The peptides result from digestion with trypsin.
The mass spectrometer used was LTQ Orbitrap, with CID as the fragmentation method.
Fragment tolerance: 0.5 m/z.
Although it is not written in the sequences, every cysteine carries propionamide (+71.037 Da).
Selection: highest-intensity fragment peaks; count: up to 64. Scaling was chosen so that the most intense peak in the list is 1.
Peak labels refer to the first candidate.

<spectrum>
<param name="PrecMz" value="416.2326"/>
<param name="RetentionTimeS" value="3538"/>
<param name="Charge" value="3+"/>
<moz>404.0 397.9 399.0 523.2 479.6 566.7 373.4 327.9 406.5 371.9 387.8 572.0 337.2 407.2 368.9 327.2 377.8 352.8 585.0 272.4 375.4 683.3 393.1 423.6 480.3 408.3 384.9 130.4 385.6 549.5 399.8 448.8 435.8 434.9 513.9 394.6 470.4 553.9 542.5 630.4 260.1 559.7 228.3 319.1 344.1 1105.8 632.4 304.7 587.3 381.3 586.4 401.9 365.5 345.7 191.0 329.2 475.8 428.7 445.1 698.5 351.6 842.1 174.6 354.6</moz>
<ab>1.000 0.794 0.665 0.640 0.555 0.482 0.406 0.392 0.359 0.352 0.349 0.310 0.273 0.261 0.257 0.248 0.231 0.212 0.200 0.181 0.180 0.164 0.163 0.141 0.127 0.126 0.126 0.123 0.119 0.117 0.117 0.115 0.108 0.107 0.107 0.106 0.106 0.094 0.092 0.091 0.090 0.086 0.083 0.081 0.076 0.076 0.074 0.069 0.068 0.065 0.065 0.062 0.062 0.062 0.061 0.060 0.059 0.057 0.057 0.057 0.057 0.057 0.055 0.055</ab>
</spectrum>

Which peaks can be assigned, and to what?
260.1 -> y2, 479.6 -> y8(2+), 523.2 -> y9(2+), 566.7 -> y10(2+), 630.4 -> b6, 513.9 -> y9-18(2+), 428.7 -> b8-18(2+), 373.4 -> y3 or y6(2+), 470.4 -> y4-18 or y8-18(2+)

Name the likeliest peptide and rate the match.
DSSLVKEDLLK
Probability: 0.95

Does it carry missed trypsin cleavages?
After K6; 1 in total.

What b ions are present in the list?
b6.